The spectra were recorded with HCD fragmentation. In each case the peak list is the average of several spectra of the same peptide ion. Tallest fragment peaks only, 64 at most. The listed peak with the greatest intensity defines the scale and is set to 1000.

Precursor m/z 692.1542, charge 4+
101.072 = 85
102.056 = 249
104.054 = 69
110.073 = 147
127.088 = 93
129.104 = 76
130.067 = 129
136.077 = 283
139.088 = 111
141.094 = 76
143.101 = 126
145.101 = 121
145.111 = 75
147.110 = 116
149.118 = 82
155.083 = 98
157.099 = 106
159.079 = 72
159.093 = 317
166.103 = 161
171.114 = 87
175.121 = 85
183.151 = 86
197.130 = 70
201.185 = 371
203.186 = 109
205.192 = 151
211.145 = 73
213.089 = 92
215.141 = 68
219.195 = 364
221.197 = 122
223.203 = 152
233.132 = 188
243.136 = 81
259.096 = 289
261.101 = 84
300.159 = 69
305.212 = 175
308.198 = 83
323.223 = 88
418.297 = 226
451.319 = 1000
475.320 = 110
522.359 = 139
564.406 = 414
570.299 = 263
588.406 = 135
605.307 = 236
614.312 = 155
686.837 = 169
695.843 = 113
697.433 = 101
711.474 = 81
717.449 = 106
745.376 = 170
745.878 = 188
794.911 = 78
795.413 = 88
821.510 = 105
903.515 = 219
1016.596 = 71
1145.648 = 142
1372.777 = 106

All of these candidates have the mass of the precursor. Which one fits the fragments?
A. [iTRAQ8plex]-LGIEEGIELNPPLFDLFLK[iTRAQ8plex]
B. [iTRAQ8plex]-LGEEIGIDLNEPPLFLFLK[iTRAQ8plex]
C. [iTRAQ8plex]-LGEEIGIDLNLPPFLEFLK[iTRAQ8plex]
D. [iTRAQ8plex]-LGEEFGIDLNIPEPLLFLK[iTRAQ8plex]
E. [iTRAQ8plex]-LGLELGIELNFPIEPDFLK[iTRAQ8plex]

Option: A; peptide: [iTRAQ8plex]-LGIEEGIELNPPLFDLFLK[iTRAQ8plex]. The counts of b and y ions that match are 12 for A, 7 for B, 7 for C, 5 for D and 7 for E.

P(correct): 0.99
Assignments: 102.06 immonium E | 300.16 GIE internal | 305.21 cleaved tag | 308.20 PPL internal | 418.30 b1+ | 451.32 y1+ | 475.32 b2+ | 564.41 y2+ | 570.30 PPLFD internal | 588.41 b3+ | 697.43 y9++ | 711.47 y3+ | 717.45 b4+ | 903.52 b6+ | 1016.60 b7+ | 1145.65 b8+ | 1372.78 b10+